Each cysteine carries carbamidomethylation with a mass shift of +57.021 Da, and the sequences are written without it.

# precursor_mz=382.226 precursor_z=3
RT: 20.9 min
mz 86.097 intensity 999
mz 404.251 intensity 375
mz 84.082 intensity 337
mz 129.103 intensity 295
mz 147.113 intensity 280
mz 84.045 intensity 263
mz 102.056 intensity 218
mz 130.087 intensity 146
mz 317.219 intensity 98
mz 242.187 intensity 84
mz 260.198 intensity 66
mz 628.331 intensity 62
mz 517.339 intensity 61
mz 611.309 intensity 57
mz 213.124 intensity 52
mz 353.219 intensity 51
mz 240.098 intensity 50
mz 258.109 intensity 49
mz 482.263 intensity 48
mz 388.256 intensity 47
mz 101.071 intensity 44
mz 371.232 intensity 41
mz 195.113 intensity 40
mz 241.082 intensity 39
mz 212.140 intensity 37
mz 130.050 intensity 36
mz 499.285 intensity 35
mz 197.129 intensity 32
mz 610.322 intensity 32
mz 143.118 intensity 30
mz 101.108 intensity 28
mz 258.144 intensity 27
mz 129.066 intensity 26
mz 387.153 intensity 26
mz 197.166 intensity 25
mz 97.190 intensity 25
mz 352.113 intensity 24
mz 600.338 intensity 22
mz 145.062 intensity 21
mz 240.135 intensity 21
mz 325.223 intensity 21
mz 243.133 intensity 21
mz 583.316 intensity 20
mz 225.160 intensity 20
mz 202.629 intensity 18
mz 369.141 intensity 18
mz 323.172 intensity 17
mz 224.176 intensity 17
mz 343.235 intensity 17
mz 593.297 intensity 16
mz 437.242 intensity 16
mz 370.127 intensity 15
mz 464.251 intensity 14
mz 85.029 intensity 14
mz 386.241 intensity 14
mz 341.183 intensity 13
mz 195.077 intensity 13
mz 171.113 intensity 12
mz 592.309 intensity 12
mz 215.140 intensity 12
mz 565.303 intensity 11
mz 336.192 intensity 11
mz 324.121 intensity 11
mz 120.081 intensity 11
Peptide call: KLEQEISGLK - confident, 99%
Mods: none
Formula: C50H89N13O17
Monoisotopic mass: 1143.6499 Da
Backbone bonds with an ion: 8 of 9
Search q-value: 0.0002
From protein: Myosin heavy chain isoform L (Mhc, A0A1B1NJ80)
Residues: 949-958
Observed mass: 1143.656 Da
Order not shown by the fragments: K1-L2
Annotation:
mz 86.097 intensity 999 [immonium L/I]
mz 404.251 intensity 375 [y4]
mz 84.082 intensity 337 [immonium K-NH3]
mz 129.103 intensity 295 [y1-H2O]
mz 147.113 intensity 280 [y1]
mz 84.045 intensity 263 [immonium E-H2O]
mz 102.056 intensity 218 [immonium E]
mz 130.087 intensity 146 [y1-NH3]
mz 317.219 intensity 98 [y3]
mz 242.187 intensity 84 [b2]
mz 260.198 intensity 66 [y2]
mz 628.331 intensity 62 [b5]
mz 517.339 intensity 61 [y5]
mz 611.309 intensity 57 [b5-NH3]
mz 213.124 intensity 52 [?]
mz 353.219 intensity 51 [b3-H2O]
mz 240.098 intensity 50 [internal EQ-H2O]
mz 258.109 intensity 49 [internal EQ]
mz 482.263 intensity 48 [b4-NH3]
mz 388.256 intensity 47 [?]
mz 101.071 intensity 44 [immonium Q]
mz 371.232 intensity 41 [b3]
mz 195.113 intensity 40 [?]
mz 241.082 intensity 39 [?]
mz 212.140 intensity 37 [?]
mz 130.050 intensity 36 [?]
mz 499.285 intensity 35 [b4]
mz 197.129 intensity 32 [?]
mz 610.322 intensity 32 [b5-H2O]
mz 143.118 intensity 30 [internal GL-CO]
mz 101.108 intensity 28 [a1]
mz 258.144 intensity 27 [internal ISG]
mz 129.066 intensity 26 [?]
mz 387.153 intensity 26 [internal EQE]
mz 197.166 intensity 25 [?]
mz 97.190 intensity 25 [?]
mz 352.113 intensity 24 [?]
mz 600.338 intensity 22 [a5]
mz 145.062 intensity 21 [internal SG]
mz 240.135 intensity 21 [internal ISG-H2O]
mz 325.223 intensity 21 [?]
mz 243.133 intensity 21 [internal LE]
mz 583.316 intensity 20 [?]
mz 225.160 intensity 20 [b2-NH3]
mz 202.629 intensity 18 [y4(2+)]
mz 369.141 intensity 18 [internal EQE-H2O]
mz 323.172 intensity 17 [?]
mz 224.176 intensity 17 [b2-H2O]
mz 343.235 intensity 17 [a3]
mz 593.297 intensity 16 [?]
mz 437.242 intensity 16 [?]
mz 370.127 intensity 15 [?]
mz 464.251 intensity 14 [?]
mz 85.029 intensity 14 [?]
mz 386.241 intensity 14 [y4-H2O]
mz 341.183 intensity 13 [?]
mz 195.077 intensity 13 [?]
mz 171.113 intensity 12 [internal GL]
mz 592.309 intensity 12 [?]
mz 215.140 intensity 12 [internal LE-CO]
mz 565.303 intensity 11 [?]
mz 336.192 intensity 11 [?]
mz 324.121 intensity 11 [?]
mz 120.081 intensity 11 [?]

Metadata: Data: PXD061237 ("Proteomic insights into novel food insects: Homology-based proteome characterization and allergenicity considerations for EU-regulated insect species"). Proteolysis was carried out with trypsin. The peptides were measured on Q Exactive HF.